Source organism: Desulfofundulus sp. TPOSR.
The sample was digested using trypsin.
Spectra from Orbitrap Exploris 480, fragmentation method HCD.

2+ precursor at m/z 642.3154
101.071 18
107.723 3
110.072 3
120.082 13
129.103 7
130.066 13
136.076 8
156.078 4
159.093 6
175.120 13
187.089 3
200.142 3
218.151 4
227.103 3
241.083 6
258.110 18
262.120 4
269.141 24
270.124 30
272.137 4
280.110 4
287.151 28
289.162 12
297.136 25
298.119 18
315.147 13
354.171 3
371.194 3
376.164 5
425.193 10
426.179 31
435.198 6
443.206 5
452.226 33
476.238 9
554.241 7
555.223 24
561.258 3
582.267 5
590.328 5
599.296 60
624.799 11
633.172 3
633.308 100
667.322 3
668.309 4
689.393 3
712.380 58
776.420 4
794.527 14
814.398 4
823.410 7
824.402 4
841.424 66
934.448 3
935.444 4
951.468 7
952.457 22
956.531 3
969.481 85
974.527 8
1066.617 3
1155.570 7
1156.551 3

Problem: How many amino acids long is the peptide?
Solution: 9 residues long.

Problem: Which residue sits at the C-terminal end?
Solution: Arginine, i.e. R.

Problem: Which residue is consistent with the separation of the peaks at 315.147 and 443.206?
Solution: A difference of 128.059 is observed; it matches glutamine (Q), residue mass 128.059.

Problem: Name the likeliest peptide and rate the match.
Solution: {"QWQELFYNR": "firm"}

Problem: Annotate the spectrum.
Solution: 175.12 is y1 | 289.16 is y2 | 452.23 is y3 | 599.30 is y4 | 712.38 is y5 | 841.42 is y6 | 969.48 is y7 | 1155.57 is y8 | 315.15 is b2 | 443.21 is b3 | 272.14 is y2-NH3 | 435.20 is y3-NH3 | 582.27 is y4-NH3 | 823.41 is y6-H2O | 824.40 is y6-NH3 | 951.47 is y7-H2O | 952.46 is y7-NH3 | 476.24 is y7-H2O++ | 297.14 is b2-H2O | 298.12 is b2-NH3 | 425.19 is b3-H2O | 426.18 is b3-NH3 | 554.24 is b4-H2O | 555.22 is b4-NH3 | 667.32 is b5-H2O | 668.31 is b5-NH3 | 814.40 is b6-H2O | 101.07 is a1 | 287.15 is a2 | 633.31 is precursor-H2O++ | 258.11 is internal-QE | 371.19 is internal-QEL | 120.08 is imm F | 136.08 is imm Y | 159.09 is imm W